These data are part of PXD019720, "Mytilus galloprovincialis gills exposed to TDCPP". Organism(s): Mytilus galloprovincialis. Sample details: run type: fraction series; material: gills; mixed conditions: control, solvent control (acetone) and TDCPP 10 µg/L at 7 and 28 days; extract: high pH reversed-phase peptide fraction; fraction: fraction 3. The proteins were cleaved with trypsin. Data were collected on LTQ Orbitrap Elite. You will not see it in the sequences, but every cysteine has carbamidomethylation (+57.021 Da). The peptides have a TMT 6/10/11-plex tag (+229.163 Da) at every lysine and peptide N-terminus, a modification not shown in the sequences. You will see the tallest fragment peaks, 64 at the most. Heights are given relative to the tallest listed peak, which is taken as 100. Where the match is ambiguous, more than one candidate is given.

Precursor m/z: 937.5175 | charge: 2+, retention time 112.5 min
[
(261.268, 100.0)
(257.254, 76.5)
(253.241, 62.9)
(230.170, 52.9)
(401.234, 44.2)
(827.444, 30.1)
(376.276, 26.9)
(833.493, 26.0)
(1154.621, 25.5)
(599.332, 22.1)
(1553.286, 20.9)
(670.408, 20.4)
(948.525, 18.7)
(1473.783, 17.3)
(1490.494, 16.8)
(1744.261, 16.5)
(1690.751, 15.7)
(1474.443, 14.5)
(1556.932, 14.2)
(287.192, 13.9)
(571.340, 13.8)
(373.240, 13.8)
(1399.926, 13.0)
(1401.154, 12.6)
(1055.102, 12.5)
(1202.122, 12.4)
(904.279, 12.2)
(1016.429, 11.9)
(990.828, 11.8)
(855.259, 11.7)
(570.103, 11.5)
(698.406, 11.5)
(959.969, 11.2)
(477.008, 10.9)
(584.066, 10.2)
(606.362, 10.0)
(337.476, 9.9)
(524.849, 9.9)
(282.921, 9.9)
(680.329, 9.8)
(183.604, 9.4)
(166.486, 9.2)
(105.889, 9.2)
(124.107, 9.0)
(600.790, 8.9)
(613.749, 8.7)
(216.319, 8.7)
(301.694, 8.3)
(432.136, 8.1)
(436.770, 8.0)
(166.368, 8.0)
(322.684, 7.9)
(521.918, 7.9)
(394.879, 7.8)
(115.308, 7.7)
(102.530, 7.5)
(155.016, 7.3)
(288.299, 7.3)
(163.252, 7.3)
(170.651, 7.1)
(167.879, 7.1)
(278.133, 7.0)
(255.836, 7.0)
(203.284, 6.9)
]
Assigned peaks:
376.276 → y1 +K
606.362 → y3 +TE
833.493 → y5 +LN
948.525 → y6 +D
1473.783 → y11
287.192 → b1 +G
401.234 → b2 +N
599.332 → b4 +PT
698.406 → b5 +V
827.444 → b6 +E
1154.621 → b9 +VDL
373.240 → a2
571.340 → a4
670.408 → a5
230.170 → tag ion
First choice: GNPTVEVDLNTEK 0.99
Mods: only the fixed ones; Precursor mass error: +0.3 ppm; Intensity explained: 33%; Backbone bonds with an ion: 10 of 12; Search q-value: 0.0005; Source protein: Enolase (MGAL_10B060766, A0A8B6C2P9); Species: Mytilus galloprovincialis